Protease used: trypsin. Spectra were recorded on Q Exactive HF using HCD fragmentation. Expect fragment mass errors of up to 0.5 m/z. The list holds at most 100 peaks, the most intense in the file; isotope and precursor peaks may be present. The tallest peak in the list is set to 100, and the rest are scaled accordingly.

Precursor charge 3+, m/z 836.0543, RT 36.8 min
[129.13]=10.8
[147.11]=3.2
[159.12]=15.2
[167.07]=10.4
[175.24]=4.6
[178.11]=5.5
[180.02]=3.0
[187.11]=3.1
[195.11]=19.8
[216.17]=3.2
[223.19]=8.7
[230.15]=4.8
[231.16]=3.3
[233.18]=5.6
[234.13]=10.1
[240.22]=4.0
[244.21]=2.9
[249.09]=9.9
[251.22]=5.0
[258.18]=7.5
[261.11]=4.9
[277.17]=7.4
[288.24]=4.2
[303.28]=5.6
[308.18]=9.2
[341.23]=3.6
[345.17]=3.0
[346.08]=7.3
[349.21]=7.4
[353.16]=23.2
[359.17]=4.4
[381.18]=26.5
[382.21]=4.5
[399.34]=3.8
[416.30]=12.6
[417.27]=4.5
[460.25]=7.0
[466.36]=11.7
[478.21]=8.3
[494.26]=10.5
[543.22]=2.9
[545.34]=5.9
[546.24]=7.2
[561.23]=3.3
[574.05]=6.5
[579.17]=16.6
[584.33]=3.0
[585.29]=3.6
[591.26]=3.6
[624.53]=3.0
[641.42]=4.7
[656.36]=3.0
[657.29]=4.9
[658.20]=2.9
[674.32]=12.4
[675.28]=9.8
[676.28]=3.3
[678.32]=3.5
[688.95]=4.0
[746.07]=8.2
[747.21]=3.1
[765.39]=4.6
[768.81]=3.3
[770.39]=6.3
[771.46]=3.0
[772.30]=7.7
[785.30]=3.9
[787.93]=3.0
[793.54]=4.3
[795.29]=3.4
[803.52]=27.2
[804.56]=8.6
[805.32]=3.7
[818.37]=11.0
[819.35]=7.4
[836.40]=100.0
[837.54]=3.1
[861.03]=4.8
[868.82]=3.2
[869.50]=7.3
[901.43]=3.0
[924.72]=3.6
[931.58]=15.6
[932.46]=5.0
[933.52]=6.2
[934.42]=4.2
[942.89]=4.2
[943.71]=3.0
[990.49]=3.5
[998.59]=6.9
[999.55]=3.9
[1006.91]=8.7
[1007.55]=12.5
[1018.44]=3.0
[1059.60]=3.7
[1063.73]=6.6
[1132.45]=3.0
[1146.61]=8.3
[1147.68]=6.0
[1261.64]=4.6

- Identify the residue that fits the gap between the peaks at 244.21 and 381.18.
  Gap 136.97: histidine (H), residue mass 137.06.

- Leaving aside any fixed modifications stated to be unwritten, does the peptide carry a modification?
  No modification to report.

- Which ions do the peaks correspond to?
  147.11 is y1, 303.28 is y2, 416.30 is y3, 545.34 is y4, 674.32 is y5, 931.58 is y7, 1059.60 is y8, 1146.61 is y9, 1261.64 is y10, 746.07 is y12^2, 868.82 is y14^2, 933.52 is y15^2, 1006.91 is y16^2, 1063.73 is y17^2, 187.11 is b2, 244.21 is b3, 381.18 is b4, 494.26 is b5, 641.42 is b6, 770.39 is b7, 901.43 is b8, 129.13 is y1-H2O, 656.36 is y5-H2O, 159.12 is a2, 216.17 is a3, 466.36 is y7^2 or a5, 803.52 is y6 or y13^2, 382.21 is b4 iso1, 417.27 is y3 iso1, 771.46 is b7 iso1, 932.46 is y7 iso1, 1147.68 is y9 iso1

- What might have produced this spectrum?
  - SVGHIFEMDDNDSQKEEEIRK, probability 0.99

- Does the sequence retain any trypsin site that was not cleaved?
  The number of missed sites is 2: after K15 and R20.

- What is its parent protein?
  NGFI-A-binding protein 2 (NAB2, Q15742), residues 277 to 297.

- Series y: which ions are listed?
  y1, y2, y3, y4, y5, y7, y8, y9, y10, y12, y14, y15, y16 and y17.